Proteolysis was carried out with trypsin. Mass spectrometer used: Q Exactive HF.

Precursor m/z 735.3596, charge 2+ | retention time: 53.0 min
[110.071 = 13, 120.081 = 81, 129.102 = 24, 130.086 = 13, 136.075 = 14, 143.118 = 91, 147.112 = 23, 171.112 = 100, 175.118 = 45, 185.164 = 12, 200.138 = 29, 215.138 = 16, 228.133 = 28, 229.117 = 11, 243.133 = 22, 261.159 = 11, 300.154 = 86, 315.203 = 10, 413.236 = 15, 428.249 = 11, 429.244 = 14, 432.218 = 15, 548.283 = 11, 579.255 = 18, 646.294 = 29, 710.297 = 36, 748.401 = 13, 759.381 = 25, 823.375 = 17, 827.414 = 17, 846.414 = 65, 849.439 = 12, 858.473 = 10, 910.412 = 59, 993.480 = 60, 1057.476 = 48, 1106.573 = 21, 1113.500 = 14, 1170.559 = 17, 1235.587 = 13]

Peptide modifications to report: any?
Yes. To report: oxidation on M9.

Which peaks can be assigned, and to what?
175.118  y1
432.218  y3
579.255  y4
710.297  y5
823.375  y6
910.412  y7
1057.476  y8
1170.559  y9
171.112  b2
300.154  b3
413.236  b4
646.294  y5-CH4SO
759.381  y6-CH4SO
846.414  y7-CH4SO
993.480  y8-CH4SO
143.118  a2
215.138  internal EL-CO
229.117  internal VE
243.133  internal EL
261.159  internal LF
120.081  imm. F

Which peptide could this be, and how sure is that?
AVELFSLMM(ox)QER
Est. probability: 0.95
Close rivals: none

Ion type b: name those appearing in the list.
b2, b3 and b4.

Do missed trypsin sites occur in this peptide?
No.